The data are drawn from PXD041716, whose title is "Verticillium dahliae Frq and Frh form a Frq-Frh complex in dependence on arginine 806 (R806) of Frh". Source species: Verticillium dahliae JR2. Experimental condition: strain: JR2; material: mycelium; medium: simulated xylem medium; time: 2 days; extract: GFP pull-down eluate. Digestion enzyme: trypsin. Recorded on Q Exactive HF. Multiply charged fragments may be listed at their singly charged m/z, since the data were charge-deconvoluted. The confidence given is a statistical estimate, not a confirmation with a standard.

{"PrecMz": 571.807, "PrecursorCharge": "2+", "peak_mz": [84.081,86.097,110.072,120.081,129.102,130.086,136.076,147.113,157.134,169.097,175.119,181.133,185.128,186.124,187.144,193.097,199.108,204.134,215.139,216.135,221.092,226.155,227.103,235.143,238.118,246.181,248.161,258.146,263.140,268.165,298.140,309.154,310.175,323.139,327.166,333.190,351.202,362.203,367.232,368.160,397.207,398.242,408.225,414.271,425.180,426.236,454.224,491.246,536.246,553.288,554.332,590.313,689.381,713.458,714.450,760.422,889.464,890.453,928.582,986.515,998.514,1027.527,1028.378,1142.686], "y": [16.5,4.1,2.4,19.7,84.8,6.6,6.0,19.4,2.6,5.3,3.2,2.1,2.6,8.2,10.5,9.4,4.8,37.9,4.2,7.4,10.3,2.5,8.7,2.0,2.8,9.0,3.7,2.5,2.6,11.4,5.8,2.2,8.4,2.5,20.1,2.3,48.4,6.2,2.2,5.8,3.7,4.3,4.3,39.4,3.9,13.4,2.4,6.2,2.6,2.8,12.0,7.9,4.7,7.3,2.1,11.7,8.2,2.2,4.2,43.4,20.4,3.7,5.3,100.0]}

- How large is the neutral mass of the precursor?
  (m/z − 1.00728) × 2 = 1141.599 Da.

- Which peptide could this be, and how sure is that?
  1. (cam)-VPEAVVESQK (confidence 90%)

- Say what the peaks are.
  84.081 imm(K-NH3); 129.102 a1; 130.086 y1-NH3; 147.113 y1; 226.155 a2; 258.146 y2-NH3; 298.140 int PEA; 362.203 y3; 397.207 int PEAV; 491.246 y4; 590.313 y5; 689.381 y6; 760.422 y7; 889.464 y8; 986.515 y9

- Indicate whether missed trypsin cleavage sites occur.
  Count: 0.

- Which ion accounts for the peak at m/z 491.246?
  m/z 491.246 is identified as y4, representing the last 4 residues (ESQK), charge 1+.